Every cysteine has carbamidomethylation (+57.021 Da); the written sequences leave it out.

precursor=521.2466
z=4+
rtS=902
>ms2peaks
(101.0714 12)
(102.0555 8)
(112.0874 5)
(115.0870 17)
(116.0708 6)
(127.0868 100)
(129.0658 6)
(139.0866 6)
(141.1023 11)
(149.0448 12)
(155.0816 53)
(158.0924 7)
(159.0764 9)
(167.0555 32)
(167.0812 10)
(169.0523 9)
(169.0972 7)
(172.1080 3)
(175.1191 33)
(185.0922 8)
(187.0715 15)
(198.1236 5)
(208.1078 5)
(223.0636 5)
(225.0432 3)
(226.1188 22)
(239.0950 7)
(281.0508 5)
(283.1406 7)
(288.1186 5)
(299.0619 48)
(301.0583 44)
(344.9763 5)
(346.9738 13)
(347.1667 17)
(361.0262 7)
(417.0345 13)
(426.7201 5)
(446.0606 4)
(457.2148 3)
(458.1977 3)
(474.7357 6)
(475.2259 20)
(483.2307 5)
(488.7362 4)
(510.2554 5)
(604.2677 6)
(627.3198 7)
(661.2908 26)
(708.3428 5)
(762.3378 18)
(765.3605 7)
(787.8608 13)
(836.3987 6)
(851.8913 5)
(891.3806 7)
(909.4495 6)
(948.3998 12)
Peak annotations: y1+ 175.12; y3+ 347.17; y4+ 475.23; y5+ 604.27; y6+ 661.29; y7+ 762.34; y8+ 891.38; y9+ 948.40; b2+ 155.08; y1-NH3+ 158.09; y4-H2O+ 457.21; y4-NH3+ 458.20; a2+ 127.09; int TG 159.08; int PS-H2O 167.08; int PS 185.09; int GE 187.07; int PQ-CO 198.12; int PQ 226.12; int GPQ 283.14; int GET 288.12; imm. Q 101.07; imm. E 102.06; imm. R-NH3 112.09
Putative IDs:
  GPSGPQGPRGDKGETGEQGDR (prob. 90%)
Chemical formula: C82H132N30O34 | Calculated mass: 2080.9522 Da | Error: +2.4 ppm | Matched intensity: 54% | Bonds covered: 9 of 20 | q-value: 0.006 | Precursor neutral mass: 2080.957 Da | Order not shown by the fragments: G1-P2, S3-K12, G19-D20

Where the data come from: The digestion used trypsin. Run on Q Exactive.